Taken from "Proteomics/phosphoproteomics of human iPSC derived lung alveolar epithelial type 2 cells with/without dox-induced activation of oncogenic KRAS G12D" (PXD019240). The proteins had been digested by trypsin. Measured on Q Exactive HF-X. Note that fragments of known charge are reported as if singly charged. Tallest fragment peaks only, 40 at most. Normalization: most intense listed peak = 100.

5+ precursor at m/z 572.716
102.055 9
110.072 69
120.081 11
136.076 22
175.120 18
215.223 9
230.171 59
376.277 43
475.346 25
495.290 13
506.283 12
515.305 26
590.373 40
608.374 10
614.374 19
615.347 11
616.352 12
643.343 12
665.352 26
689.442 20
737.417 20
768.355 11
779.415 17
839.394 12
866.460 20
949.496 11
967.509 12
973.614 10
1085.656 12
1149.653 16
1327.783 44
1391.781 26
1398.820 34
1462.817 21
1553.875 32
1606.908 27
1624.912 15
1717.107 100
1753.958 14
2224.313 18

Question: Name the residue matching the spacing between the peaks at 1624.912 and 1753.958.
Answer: Observed 129.046, residue mass 129.043, matched to glutamate (E).

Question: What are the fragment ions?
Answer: y1 +K[TMT6plex] (376.28), y3 +EC[Carbamidomethyl] (665.35), b2 +[TMT6plex]-QH (495.29), b3 +L (608.37), b4 +E (737.42), b5 +E (866.46), b6 +T (967.51), b9 +TQK[TMT6plex] (1553.88), b10 +A (1624.91), b11 +E (1753.96), b6-H2O (949.50), b10-H2O (1606.91), E immonium (102.06), H immonium (110.07), whole tag (230.17)

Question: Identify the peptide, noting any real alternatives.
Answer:
1. [TMT6plex]-QHLEETTQK[TMT6plex]AESQLLEC[Carbamidomethyl]K[TMT6plex]	99%

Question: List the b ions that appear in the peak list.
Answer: b2, b3, b4, b5, b6, b9, b10 and b11.

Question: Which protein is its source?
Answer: Nucleoprotein TPR (TPR, P12270), residues 1111 to 1128.